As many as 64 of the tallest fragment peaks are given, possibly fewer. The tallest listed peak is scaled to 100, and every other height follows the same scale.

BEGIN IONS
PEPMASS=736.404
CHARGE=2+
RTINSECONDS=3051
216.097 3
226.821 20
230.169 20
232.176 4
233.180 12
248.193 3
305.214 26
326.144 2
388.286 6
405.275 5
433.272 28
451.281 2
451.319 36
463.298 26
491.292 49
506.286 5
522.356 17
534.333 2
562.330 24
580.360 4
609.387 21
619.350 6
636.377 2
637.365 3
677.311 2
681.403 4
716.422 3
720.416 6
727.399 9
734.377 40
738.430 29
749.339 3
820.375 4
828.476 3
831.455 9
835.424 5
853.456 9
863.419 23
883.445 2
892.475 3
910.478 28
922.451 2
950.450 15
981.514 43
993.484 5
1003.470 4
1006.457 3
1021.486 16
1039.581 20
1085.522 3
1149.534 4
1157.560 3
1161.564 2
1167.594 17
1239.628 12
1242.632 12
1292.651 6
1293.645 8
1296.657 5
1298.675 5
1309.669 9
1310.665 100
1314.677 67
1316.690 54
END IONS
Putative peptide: [TMTpro]-WAGDESAK[TMTpro]
ID confidence: almost certain
Alternative assignments: -
Modifications: a TMTpro tag on the N-terminus and a TMTpro tag on K8 | Chemical formula: C53[13C]14H104N12[15N]4O20 | Intensity explained: 48% | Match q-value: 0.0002 | Protein's organism: Bdellovibrio bacteriovorus | Precursor neutral mass: 1470.793 Da
Matched peaks: 451.32 y1 +K[TMTpro] | 522.36 y2 +A | 609.39 y3 +S | 738.43 y4 +E | 853.46 y5 +D | 910.48 y6 +G | 981.51 y7 +A | 491.29 b1 +[TMTpro]-W | 562.33 b2 +A | 619.35 b3 +G | 734.38 b4 +D | 863.42 b5 +E | 950.45 b6 +S | 1021.49 b7 +A | 720.42 y4-18 | 892.48 y6-18 | 1003.47 b7-18 | 463.30 a1 | 534.33 a2 | 835.42 a5 | 922.45 a6 | 727.40 prec-18^2 | 305.21 whole tag

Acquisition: The sample originates from Bdellovibrio bacteriovorus HD100. Sample details: strain: HD100 and K-12 MG1655; material: cell pellet; genotype: wild type; medium: Ca/HEPES buffer. Enzyme used for proteolysis: trypsin. Instrument used: Orbitrap Fusion Lumos.